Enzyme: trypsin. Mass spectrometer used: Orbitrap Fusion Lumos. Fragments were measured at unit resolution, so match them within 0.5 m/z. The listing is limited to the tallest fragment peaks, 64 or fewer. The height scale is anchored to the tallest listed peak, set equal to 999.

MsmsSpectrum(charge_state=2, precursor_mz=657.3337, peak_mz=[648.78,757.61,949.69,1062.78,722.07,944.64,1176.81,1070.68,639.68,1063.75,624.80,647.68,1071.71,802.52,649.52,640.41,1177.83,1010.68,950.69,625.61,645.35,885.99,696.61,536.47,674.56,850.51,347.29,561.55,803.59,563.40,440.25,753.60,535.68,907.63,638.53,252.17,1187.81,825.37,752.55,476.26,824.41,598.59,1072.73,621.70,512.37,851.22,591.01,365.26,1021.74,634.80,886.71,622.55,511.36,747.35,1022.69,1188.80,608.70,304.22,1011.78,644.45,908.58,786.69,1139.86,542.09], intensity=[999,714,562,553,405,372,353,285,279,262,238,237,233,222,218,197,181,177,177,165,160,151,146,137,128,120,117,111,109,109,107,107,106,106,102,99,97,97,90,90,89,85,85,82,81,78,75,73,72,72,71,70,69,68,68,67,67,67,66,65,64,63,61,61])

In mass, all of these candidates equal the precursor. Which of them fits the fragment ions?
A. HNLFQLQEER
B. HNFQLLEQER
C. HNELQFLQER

Option A: HNLFQLQEER.

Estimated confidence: very strong, 99%
Assignments: 304.22 y2; 561.55 y4; 674.56 y5; 802.52 y6; 949.69 y7; 1062.78 y8; 1176.81 y9; 252.17 b2; 365.26 b3; 512.37 b4; 640.41 b5; 753.60 b6; 1010.68 b8; 1139.86 b9; 347.29 b3-H2O; 648.78 prec-H2O 2+; 803.59 y6 iso1; 950.69 y7 iso1; 1011.78 b8 iso1; 1063.75 y8 iso1; 1177.83 y9 iso1